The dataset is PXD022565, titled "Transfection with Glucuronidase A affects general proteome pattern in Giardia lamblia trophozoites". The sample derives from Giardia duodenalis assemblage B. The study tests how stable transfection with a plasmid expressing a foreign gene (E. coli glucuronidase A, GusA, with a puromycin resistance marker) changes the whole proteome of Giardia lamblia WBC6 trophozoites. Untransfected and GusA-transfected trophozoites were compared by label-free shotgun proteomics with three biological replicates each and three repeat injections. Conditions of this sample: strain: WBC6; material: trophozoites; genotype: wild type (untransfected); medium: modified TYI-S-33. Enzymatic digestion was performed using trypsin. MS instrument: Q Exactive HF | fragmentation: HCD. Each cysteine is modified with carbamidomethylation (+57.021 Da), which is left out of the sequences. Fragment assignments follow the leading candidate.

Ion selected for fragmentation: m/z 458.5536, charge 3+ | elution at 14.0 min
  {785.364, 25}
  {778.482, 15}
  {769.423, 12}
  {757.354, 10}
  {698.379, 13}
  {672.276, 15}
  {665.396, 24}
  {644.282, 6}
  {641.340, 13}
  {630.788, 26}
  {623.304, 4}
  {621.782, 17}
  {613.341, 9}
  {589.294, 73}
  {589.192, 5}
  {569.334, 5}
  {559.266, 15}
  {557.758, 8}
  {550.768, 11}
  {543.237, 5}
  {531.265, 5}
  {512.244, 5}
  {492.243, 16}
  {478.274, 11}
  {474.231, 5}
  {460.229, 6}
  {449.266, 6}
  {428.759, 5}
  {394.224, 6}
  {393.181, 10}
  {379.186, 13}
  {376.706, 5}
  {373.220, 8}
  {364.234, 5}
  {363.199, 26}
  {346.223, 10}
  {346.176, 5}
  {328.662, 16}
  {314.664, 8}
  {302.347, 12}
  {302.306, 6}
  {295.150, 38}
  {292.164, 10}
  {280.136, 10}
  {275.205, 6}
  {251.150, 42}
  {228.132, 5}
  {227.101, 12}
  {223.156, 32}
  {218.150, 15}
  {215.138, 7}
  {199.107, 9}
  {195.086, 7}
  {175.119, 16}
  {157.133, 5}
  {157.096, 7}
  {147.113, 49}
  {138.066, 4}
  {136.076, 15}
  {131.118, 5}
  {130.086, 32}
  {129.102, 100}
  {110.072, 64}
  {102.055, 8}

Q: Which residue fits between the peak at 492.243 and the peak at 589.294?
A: Difference 97.051, in line with proline (P) (residue mass 97.053).

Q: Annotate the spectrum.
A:
175.119 → y1 +R
363.199 → y3 +TS
492.243 → y4 +E
589.294 → y5 +P
295.150 → y5^2
550.768 → y9^2
630.788 → y10^2 +C
559.266 → b4
280.136 → b4^2
328.662 → b5^2 +P
785.364 → b6 +E
393.181 → b6^2
346.176 → y3-NH3
474.231 → y4-H2O
621.782 → y10-H2O^2
512.244 → internal REPE
543.237 → internal CREP
102.055 → imm. E

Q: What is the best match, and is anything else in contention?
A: {"LCREPEPETSR": "99%"}
Probable second peptide in the scan: HLLNYKK, charge 2, m/z 458.27; its peaks: y1 147.113, b2 251.150, y2 275.205, b3 364.234, b4 478.274, b5 641.340, y5 665.396, y6 778.482